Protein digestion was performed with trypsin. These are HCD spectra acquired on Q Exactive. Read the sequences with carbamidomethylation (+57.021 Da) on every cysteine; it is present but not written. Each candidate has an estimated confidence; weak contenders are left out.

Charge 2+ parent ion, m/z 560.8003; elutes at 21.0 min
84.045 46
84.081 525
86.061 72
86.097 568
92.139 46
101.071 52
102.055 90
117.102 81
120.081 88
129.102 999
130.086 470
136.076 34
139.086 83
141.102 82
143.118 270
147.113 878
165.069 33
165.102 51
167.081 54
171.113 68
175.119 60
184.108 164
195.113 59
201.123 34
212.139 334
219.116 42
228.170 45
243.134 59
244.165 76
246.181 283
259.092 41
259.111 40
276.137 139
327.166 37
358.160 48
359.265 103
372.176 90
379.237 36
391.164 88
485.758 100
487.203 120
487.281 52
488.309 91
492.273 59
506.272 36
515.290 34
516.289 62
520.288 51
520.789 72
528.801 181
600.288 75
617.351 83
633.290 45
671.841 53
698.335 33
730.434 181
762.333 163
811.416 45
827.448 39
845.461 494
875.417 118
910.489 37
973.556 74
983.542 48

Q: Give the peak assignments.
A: immonium E-18 at 84.045, immonium K-17 at 84.081, immonium L/I at 86.097, immonium E at 102.055, y1-18 at 129.102, y1-17 at 130.086, y1 at 147.113, b2-64 at 212.139, y2-18 at 228.170, internal LE at 243.134, y2 at 246.181, internal EE at 259.092, b2-17 at 259.111, b2 at 276.137, b3-64 at 327.166, internal DLE at 358.160, y3 at 359.265, internal LEE at 372.176, b3 at 391.164, internal DLEE at 487.203, y8^2+ at 487.281, y4 at 488.309, p-64^2+ at 528.801, y5 at 617.351, b5 at 633.290, b6-64 at 698.335, y6 at 730.434, b6 at 762.333, b7-64 at 811.416, y7-18 at 827.448, y7 at 845.461, b7 at 875.417, b8-64 at 910.489, y8 at 973.556

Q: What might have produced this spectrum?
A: M[+15.9949]KDLEELVK
Probability: 0.99

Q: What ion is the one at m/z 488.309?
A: That's y4 at m/z 488.309, in other words the last 4 residues (ELVK), charge 1+.

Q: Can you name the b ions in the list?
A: b2, b3, b5, b6 and b7.

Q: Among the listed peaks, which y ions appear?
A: y1, y2, y3, y4, y5, y6, y7 and y8.